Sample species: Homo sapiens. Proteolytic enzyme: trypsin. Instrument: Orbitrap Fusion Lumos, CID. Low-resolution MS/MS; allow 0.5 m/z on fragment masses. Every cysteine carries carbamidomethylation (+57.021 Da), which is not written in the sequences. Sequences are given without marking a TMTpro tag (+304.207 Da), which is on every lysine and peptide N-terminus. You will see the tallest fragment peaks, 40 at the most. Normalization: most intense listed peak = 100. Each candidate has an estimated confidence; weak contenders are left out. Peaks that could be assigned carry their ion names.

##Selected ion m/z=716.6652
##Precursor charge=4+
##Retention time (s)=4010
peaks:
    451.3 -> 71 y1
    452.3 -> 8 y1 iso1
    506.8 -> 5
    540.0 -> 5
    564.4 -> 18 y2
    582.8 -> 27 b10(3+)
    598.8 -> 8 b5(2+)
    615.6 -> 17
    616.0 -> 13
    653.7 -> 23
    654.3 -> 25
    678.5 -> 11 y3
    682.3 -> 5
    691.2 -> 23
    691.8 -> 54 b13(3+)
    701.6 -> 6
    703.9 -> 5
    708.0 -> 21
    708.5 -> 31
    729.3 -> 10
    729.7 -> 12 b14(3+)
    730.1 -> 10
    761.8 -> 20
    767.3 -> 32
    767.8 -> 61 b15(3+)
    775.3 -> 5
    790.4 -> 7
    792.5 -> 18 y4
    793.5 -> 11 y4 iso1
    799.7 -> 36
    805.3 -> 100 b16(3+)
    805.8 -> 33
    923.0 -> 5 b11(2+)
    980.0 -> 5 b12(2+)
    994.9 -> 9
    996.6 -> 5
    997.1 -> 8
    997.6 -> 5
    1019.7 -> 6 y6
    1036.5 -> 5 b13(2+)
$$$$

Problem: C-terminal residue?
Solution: K (lysine).

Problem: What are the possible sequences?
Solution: TKENDAHLVEVNLNNIK
Est. probability: 0.99

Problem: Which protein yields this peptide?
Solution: Tropomodulin-3 (TMOD3, Q9NYL9), residues 193 to 209.

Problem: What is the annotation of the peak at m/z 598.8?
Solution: The peak at m/z 598.8 is assigned to b5(2+), which represents the first 5 residues (TKEND), charge 2+.